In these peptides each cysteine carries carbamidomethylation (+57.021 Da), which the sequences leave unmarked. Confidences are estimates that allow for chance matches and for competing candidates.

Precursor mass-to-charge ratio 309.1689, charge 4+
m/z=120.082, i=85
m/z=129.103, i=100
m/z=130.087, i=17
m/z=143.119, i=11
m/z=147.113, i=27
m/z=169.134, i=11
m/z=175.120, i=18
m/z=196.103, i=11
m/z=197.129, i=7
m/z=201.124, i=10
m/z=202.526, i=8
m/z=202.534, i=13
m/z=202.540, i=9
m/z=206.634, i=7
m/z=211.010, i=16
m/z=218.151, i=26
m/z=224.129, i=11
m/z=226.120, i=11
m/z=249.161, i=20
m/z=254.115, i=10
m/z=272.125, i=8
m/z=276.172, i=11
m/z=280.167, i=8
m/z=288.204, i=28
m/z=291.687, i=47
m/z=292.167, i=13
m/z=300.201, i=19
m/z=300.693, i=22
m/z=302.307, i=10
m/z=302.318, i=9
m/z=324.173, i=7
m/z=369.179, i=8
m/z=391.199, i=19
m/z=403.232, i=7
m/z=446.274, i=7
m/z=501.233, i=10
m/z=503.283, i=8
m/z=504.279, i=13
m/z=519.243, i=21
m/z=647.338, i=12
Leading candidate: FKDPVKDGEAK - firm, 99%
Modifications: none | Molecular formula: C55H88N14O18 | Precursor mass error: +5.2 ppm | Matched intensity: 50%
Ions assigned:
- F immonium, 120.082
- y1-H2O, 129.103
- y1-NH3, 130.087
- y1, 147.113
- b3^2+, 196.103
- y2-NH3, 201.124
- y2, 218.151
- b2, 276.172
- y6^2+, 324.173
- b3, 391.199
- y5-H2O, 501.233
- y5, 519.243
- y6, 647.338

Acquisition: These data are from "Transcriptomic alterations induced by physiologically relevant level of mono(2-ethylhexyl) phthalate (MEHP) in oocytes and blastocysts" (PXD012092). The sample material stems from Bos taurus. Sample conditions: material: in vitro matured oocytes (pool of 200). Peptides were generated by digestion with trypsin. Instrument = Q Exactive.